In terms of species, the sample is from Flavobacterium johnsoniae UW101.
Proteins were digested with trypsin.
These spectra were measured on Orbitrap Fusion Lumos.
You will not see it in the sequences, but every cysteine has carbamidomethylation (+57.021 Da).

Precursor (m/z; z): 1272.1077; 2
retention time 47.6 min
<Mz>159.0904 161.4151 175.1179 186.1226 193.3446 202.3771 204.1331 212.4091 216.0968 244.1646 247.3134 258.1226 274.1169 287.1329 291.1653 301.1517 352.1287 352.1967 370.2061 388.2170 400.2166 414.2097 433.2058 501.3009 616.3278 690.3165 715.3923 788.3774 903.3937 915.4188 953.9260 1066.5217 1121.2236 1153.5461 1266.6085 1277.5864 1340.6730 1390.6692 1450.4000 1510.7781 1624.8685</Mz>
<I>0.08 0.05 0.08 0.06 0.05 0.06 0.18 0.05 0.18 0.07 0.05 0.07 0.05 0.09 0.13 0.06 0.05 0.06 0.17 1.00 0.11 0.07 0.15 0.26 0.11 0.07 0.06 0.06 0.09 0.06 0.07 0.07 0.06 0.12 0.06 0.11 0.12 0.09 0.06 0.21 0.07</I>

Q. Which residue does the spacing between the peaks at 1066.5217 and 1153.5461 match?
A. Gap of 87.0244 observed, consistent with residue mass 87.0320 for serine (S).

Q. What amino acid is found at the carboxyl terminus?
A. Residue: lysine (K).

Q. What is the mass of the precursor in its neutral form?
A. It is 2542.201 Da, since (m/z − 1.00728) × 2 gives that value.

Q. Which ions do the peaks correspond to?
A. 388.2170 (y_4+), 501.3009 (y_5+), 204.1331 (y_2+), 370.2061 (y_4-H2O+), 433.2058 (b_4+), 291.1653 (y_3+), 1153.5461 (y_11+), 1277.5864 (b_11+), 616.3278 (y_6+), 1390.6692 (b_12+), 159.0904 (imm. W), 414.2097 (internal LYH), 258.1226 (internal WA), 1066.5217 (y_10+), 690.3165 (b_6+), 186.1226 (y_2-H2O+), 715.3923 (y_7+), 352.1287 (internal YGM)

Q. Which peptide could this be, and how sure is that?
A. LGFDWASSLYHLSYGMVDLPSGK (confidence 0.99)